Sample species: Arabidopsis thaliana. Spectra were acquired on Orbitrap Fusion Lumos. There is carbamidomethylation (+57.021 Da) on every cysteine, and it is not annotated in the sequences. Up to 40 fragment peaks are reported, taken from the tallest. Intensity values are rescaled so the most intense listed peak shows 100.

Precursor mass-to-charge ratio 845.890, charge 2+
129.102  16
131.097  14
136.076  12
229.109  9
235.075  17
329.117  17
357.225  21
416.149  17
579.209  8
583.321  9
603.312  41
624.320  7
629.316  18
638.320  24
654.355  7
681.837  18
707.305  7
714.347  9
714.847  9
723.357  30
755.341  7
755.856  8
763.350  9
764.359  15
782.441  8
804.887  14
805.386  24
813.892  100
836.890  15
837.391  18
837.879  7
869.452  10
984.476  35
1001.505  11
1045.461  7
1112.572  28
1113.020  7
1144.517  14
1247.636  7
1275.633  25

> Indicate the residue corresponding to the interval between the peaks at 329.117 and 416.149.
The residue mass of serine (S) is 87.032, which matches the gap of 87.032.

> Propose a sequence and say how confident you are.
SIRPEATNDKYSM(+15.99)Y
Reliability: 99%

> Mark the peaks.
prec-CH4SO^2 at 813.892, b9 at 984.476, b10 at 1112.572, b11 at 1275.633, b11^2 at 638.320, b3 at 357.225, b11-H2O^2 at 629.316, b12^2 at 681.837, prec-H2O^2 isotope at 837.391, y2 at 329.117, y3 at 416.149, internal SM(+15.99) at 235.075, prec-H2O^2 at 836.890, imm Y at 136.076, b8 at 869.452, b5 at 583.321, y4 at 579.209, prec-H2O^2 2nd isotope at 837.879, b6 at 654.355, y5 at 707.305, a11 at 1247.636